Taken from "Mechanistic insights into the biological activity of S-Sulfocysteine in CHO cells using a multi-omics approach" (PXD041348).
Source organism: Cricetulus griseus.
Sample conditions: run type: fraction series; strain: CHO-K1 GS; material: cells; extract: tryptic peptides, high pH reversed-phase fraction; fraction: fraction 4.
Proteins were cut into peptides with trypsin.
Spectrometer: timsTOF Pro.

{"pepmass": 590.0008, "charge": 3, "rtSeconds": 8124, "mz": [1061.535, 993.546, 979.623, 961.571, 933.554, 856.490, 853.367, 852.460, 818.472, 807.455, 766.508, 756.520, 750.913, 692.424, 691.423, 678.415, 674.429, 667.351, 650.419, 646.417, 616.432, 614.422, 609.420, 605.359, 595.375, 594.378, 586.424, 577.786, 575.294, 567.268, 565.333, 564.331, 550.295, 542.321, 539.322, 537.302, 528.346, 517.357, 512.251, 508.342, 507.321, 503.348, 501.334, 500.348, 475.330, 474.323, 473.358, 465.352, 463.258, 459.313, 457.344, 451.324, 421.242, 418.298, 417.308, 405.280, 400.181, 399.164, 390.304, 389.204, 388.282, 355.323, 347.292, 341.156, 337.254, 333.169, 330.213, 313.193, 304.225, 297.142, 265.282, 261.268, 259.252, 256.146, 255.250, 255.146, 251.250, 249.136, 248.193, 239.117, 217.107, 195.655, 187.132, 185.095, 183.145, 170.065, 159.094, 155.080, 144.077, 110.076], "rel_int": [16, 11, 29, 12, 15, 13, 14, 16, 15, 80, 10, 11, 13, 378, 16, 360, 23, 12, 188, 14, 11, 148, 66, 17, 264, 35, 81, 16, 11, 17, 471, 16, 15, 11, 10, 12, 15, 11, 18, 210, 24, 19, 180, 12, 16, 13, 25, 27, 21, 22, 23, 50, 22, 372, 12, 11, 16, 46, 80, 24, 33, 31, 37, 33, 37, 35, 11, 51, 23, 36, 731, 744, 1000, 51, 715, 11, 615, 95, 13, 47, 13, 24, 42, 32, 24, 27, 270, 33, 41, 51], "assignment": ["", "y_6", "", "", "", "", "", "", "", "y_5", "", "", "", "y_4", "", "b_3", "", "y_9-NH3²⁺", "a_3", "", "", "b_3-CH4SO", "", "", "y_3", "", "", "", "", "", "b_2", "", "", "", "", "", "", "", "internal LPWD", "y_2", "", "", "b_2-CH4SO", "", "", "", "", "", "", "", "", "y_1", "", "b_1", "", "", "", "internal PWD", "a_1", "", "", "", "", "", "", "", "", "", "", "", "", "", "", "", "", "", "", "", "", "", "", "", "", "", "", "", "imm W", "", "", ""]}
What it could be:
  [+304.2071]-IM[+15.9949]LPWDPSGK[+304.2071] 99%
Theoretical neutral mass: 1766.9886 Da
Order not fixed by the main ion series: none